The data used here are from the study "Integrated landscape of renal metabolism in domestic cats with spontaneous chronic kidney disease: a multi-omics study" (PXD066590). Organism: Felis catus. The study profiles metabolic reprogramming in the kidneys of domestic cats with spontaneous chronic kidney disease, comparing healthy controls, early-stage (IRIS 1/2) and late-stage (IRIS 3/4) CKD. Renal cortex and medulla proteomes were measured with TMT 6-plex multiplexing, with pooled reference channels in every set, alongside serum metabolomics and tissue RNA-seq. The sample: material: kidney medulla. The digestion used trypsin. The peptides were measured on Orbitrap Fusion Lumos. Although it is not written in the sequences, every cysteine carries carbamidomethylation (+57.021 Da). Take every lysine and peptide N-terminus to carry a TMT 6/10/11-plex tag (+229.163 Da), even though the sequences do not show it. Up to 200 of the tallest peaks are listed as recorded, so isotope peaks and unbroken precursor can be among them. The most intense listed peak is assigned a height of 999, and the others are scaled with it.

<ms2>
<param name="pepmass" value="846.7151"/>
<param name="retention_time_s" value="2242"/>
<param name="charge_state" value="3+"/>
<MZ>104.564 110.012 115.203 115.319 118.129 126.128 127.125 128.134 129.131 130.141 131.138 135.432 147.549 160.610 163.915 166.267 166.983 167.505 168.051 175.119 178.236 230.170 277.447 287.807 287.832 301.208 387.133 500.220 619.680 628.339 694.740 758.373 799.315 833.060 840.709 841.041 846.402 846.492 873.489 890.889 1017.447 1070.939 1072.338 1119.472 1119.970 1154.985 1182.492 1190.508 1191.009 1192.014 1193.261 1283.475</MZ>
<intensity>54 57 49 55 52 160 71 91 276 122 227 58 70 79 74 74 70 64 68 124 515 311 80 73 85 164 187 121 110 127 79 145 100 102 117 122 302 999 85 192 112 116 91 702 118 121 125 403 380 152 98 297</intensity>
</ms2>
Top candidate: APCAELVREPGCGCCSVCAR, 0.90
Modified residues: only the fixed ones; Molecular formula: C97[13C]4H169N32[15N]O33S5; Theoretical neutral mass: 2537.1269 Da; Explained intensity: 42%; Cleavages seen: 6 of 19; Organism: Felis catus; Precursor neutral mass: 2537.123 Da; Order taken from the database: C3-E5, L6-E9, P10-S16, V17-A19
Annotation: 126.13 = reporter ion; 127.13 = reporter ion; 128.13 = reporter ion; 129.13 = reporter ion; 130.14 = reporter ion; 131.14 = reporter ion; 175.12 = y1+; 230.17 = tag ion; 301.21 = b1+; 628.34 = b9++; 758.37 = b5+; 840.71 = precursor-H2O+++; 841.04 = precursor-H2O+++ isotope; 890.89 = y15++; 1017.45 = b16++; 1070.94 = y18++; 1119.47 = y19++; 1119.97 = y19++ isotope; 1283.48 = y11+